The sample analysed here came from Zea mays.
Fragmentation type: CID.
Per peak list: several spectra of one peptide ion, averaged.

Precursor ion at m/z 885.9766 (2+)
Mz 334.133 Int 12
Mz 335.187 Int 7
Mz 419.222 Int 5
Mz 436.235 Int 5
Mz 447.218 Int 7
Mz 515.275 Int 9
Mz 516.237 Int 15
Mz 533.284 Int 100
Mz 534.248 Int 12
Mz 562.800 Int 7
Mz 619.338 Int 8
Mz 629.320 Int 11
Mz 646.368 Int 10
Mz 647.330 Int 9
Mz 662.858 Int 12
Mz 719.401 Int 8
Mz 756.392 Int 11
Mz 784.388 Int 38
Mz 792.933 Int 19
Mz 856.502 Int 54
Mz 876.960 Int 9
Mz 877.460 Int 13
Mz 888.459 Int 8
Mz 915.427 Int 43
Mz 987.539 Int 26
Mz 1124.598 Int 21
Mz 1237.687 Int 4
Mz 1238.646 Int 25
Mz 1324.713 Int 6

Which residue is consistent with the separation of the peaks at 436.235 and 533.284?
Observed difference: 97.049. Matching residue: proline (P). Residue mass: 97.053.

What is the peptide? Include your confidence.
ADFISLHMPLIPTTSK (0.99)

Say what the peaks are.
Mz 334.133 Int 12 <b3>
Mz 335.187 Int 7 <y3>
Mz 419.222 Int 5 <a4>
Mz 436.235 Int 5 <y4>
Mz 447.218 Int 7 <b4>
Mz 515.275 Int 9 <y5-H2O>
Mz 516.237 Int 15 <b5-H2O>
Mz 533.284 Int 100 <y5>
Mz 534.248 Int 12 <b5>
Mz 562.800 Int 7 <y10++>
Mz 619.338 Int 8 <y11++>
Mz 629.320 Int 11 <b6-H2O>
Mz 646.368 Int 10 <y6>
Mz 647.330 Int 9 <b6>
Mz 662.858 Int 12 <y12++>
Mz 719.401 Int 8 <y13++>
Mz 756.392 Int 11 <a7>
Mz 784.388 Int 38 <b7>
Mz 792.933 Int 19 <y14++>
Mz 856.502 Int 54 <y8>
Mz 876.960 Int 9 <precursor-H2O++>
Mz 877.460 Int 13 <precursor-NH3++>
Mz 888.459 Int 8 <?>
Mz 915.427 Int 43 <b8>
Mz 987.539 Int 26 <y9>
Mz 1124.598 Int 21 <y10>
Mz 1237.687 Int 4 <y11>
Mz 1238.646 Int 25 <b11>
Mz 1324.713 Int 6 <y12>